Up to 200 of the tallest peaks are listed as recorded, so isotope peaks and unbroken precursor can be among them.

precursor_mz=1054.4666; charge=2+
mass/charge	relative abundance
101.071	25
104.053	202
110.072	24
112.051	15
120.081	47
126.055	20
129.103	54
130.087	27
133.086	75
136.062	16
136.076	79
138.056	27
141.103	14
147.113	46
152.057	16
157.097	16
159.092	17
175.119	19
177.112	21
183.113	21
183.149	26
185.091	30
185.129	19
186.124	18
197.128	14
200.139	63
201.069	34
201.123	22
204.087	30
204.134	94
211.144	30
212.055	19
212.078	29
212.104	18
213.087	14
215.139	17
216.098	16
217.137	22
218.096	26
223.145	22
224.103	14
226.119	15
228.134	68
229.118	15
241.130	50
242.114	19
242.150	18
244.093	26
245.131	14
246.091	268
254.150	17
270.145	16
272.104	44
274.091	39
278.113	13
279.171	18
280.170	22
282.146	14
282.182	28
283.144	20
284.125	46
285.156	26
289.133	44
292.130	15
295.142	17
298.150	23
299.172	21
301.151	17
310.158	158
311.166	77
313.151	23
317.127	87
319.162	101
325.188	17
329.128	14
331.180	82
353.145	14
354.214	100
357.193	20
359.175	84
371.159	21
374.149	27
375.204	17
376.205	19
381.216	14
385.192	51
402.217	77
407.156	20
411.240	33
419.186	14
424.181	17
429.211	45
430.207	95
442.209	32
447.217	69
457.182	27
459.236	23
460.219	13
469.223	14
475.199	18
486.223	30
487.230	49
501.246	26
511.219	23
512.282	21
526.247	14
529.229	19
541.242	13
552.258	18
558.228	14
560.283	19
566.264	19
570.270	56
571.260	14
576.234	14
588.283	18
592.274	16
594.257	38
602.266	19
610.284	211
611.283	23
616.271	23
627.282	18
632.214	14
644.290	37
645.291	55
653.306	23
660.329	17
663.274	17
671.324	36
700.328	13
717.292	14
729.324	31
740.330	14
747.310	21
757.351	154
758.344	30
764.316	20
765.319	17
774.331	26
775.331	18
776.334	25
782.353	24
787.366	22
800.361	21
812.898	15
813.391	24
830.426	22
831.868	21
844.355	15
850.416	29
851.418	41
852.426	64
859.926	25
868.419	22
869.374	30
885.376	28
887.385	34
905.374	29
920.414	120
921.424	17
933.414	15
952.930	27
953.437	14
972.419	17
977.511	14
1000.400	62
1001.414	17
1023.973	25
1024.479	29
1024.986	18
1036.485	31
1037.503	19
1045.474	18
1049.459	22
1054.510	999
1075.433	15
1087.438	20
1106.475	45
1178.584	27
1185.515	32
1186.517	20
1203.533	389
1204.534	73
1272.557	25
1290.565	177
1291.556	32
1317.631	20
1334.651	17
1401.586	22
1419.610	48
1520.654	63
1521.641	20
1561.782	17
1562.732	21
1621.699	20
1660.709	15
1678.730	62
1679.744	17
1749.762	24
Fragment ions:
* 147.11 = y1+ +K
* 204.13 = y2+ +G
* 319.16 = y3+ +D
* 447.22 = y4+ +Q
* 610.28 = y5+ +Y
* 757.35 = y6+ +F
* 920.41 = y7+ +Y
* 1049.46 = y8+ +E
* 1106.48 = y9+ +G
* 1203.53 = y10+ +P
* 602.27 = y10++
* 1290.57 = y11+ +S
* 1419.61 = y12+ +E
* 1520.65 = y13+ +T
* 1621.70 = y14+ +T
* 1678.73 = y15+ +G
* 1749.76 = y16+ +A
* 246.09 = b3+ +GGM
* 359.18 = b4+ +L
* 487.23 = b6+ +AG
* 588.28 = b7+ +T
* 129.10 = y1-H2O+
* 130.09 = y1-NH3+
* 186.12 = y2-H2O+
* 301.15 = y3-H2O+
* 429.21 = y4-H2O+
* 592.27 = y5-H2O+
* 740.33 = y6-NH3+
* 1185.52 = y10-H2O+
* 1272.56 = y11-H2O+
* 1401.59 = y12-H2O+
* 1660.71 = y15-H2O+
* 469.22 = b6-H2O+
* 570.27 = b7-H2O+
* 671.32 = b8-H2O+
* 800.36 = b9-H2O+
* 887.39 = b10-H2O+
* 218.10 = a3+
* 331.18 = a4+
* 459.24 = a6+
* 560.28 = a7+
* 157.10 = internal-SP-CO
* 185.09 = internal-SP
* 185.13 = internal-LA
* 216.10 = internal-QD-CO
* 217.14 = internal-ML-CO
* 224.10 = internal-SPG-H2O
* 242.11 = internal-SPG
* 242.15 = internal-LAG
* 244.09 = internal-QD
* 245.13 = internal-ML
* 284.13 = internal-PGE
* 292.13 = internal-YQ
* 371.16 = internal-ESPG
* 407.16 = internal-YQD
* 594.26 = internal-PGEYF
* 101.07 = immonium Q
* 104.05 = immonium M
* 120.08 = immonium F
* 136.08 = immonium Y
* 611.28 = y5+ isotope
* 921.42 = y7+ isotope
* 1186.52 = y10-H2O+ isotope
* 1204.53 = y10+ isotope
* 1679.74 = y15+ isotope
First choice: GGMLAGTTESPGEYFYQDGK
Certainty: 99%
Chemical formula: C92H134N22O33S
Measured neutral mass: 2106.919 Da
Specificity: one end was not made by the enzyme
Order taken from the database: G1-M3

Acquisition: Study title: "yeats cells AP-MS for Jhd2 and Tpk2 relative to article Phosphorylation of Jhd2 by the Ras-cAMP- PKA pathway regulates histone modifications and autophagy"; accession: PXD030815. This one is from Saccharomyces cerevisiae. Sample conditions: material: affinity-purified protein complexes from cell lysate; medium: YPD rich medium; time: grown to OD600 1.0; extract: anti-FLAG or IgG bead affinity purification, on-bead trypsin digest. The digesting enzyme was trypsin. How were the spectra acquired? On Q Exactive HF, using HCD.